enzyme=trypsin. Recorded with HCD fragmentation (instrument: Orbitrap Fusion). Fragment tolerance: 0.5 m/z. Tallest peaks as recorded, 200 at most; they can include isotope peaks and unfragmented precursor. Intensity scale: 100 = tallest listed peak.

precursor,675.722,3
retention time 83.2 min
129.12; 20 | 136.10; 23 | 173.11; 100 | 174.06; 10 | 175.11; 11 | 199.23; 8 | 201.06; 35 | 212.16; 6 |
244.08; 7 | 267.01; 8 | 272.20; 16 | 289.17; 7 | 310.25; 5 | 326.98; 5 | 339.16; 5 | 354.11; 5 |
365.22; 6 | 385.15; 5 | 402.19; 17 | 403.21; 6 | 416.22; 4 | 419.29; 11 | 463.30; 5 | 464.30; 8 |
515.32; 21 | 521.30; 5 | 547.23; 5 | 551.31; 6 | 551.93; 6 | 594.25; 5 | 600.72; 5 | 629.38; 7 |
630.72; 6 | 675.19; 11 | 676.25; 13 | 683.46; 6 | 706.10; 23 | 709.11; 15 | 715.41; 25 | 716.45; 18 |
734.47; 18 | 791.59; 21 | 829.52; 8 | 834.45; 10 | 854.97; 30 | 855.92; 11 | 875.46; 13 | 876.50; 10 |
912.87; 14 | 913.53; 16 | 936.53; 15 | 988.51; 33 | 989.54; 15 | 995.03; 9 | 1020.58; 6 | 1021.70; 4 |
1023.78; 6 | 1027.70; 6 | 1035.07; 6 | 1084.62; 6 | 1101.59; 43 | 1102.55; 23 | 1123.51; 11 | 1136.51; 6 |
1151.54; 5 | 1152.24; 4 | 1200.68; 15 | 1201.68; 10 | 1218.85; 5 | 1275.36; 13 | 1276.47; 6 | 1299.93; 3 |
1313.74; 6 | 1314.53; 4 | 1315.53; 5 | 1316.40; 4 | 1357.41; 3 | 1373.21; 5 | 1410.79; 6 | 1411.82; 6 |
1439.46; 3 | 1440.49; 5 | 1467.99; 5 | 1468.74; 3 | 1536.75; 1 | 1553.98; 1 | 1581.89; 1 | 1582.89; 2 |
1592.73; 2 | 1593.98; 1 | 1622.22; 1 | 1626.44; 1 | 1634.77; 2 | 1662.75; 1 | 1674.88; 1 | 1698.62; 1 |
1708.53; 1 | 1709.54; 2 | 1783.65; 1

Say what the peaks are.
y_1 at 175.11, y_2 at 272.20, y_3 at 419.29, y_4 at 547.23, y_7 at 875.46, y_8 at 988.51, y_9 at 1101.59, y_9 2+ at 551.31, y_10 at 1200.68, y_10 2+ at 600.72, y_11 at 1313.74, y_12 at 1410.79, y_12 2+ at 706.10, y_13 2+ at 734.47, y_14 at 1581.89, y_14 2+ at 791.59, y_17 2+ at 912.87, b_2 at 201.06, y_3-NH3 at 402.19, y_5-NH3 at 629.38, y_9-NH3 at 1084.62, b_11-NH3 at 1020.58, a_2 at 173.11, a_5 at 416.22, y_3-NH3 iso1 at 403.21, y_8 iso1 at 989.54, b_11-NH3 iso1 at 1021.70, y_9 iso1 at 1102.55, y_10 iso1 at 1201.68, y_12 iso1 at 1411.82

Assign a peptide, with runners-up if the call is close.
TVSGVNGPLVILDNVKFPR [high]

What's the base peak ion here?
m/z 173.11, ion a_2, the first 2 residues (TV), charge 1+, minus CO.

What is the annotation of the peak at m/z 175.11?
The ion y_1 accounts for m/z 175.11: the last residue (R), charge 1+.